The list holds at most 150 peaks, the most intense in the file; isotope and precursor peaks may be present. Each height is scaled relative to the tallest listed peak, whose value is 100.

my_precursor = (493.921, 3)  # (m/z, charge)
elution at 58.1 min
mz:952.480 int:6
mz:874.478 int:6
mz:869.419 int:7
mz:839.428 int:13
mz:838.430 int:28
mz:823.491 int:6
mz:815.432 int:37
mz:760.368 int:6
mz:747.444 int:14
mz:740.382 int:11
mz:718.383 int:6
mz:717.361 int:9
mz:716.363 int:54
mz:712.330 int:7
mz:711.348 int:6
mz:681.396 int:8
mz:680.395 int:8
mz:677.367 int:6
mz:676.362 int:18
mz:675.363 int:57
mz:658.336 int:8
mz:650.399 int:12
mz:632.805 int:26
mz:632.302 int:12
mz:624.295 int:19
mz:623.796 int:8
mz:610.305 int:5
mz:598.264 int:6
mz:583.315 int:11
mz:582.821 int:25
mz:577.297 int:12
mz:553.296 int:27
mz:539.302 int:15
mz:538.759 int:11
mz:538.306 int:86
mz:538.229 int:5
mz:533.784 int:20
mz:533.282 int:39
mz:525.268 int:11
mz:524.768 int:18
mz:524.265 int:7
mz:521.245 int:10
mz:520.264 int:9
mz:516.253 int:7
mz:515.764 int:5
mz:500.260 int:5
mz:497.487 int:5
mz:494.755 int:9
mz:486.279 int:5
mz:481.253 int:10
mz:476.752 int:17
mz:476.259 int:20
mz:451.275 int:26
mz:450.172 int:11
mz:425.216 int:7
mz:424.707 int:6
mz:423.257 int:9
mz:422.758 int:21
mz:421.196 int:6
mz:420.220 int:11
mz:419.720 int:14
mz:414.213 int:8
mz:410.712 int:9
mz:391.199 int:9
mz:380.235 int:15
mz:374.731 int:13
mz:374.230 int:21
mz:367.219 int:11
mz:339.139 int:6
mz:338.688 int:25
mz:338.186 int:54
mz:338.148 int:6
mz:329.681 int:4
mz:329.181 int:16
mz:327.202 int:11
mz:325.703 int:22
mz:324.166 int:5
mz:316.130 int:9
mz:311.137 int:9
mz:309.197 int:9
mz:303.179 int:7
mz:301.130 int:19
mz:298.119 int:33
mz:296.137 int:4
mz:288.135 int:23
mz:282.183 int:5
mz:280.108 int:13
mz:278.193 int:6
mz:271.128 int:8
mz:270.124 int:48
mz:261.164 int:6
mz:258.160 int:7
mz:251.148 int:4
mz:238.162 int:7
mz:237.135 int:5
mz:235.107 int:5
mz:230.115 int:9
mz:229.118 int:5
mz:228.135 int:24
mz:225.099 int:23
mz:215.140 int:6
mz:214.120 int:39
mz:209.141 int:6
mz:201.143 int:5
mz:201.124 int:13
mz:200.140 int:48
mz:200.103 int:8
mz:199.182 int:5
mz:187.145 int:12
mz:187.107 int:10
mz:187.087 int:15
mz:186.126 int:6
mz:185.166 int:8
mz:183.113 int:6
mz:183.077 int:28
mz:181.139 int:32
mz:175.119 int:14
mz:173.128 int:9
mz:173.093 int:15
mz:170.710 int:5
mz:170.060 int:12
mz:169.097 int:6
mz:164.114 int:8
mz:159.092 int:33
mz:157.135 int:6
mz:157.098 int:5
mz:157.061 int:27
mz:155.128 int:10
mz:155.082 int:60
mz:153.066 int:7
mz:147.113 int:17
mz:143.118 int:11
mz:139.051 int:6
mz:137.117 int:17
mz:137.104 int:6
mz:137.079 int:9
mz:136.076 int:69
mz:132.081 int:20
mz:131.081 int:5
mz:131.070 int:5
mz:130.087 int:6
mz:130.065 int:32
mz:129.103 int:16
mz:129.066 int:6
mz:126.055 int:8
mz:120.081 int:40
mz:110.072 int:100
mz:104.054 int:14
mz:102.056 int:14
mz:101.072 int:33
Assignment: EWVNLYHSAAAGR[Label:13C(6)] (99%)
Modifications: a heavy SILAC label on R13
Elemental formula: C60[13C]6H96N20O19
Calculated mass: 1478.7362 Da
Matched intensity: 42%
Backbone bonds with an ion: 11 of 12
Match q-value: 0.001
Protein's organism: Homo sapiens
Measured neutral mass: 1478.741 Da
Explained peaks: 102.056 [a1], 110.072 [immonium H], 136.076 [immonium Y], 137.079 [immonium Y M+1], 159.092 [immonium W], 164.114 [y1-NH3], 181.139 [y1], 200.103 [internal AAG], 214.120 [internal AAA], 230.115 [internal SAA], 238.162 [y2], 288.135 [a2], 296.137 [internal HSA], 298.119 [b2-H2O], 309.197 [y3], 316.130 [b2], 327.202 [internal VNL], 329.181 [y7-H2O++], 329.681 [y7-H2O++ M+1], 338.186 [y7++], 338.688 [y7++ M+1], 380.235 [y4], 391.199 [internal NLY], 410.712 [y8-H2O++], 414.213 [internal LYH], 419.720 [y8++], 420.220 [y8++ M+1], 451.275 [y5], 476.259 [y9++], 524.768 [y10-NH3++], 525.268 [y10-NH3++ M+1], 533.282 [y10++], 533.784 [y10++ M+1], 538.306 [y6], 582.821 [y11++], 658.336 [y7-NH3], 675.363 [y7], 676.362 [y7 M+1], 677.367 [y7 M+2], 740.382 [p++], 838.430 [y8], 839.428 [y8 M+1]

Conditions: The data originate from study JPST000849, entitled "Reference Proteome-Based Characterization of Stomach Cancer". The sample derives from Homo sapiens. Sample details: strain: SNU-16; material: cells; health: stomach cancer; fraction: fraction 6. Enzyme used for proteolysis: trypsin. The mass spectrometer used was Q Exactive, with HCD as the fragmentation method.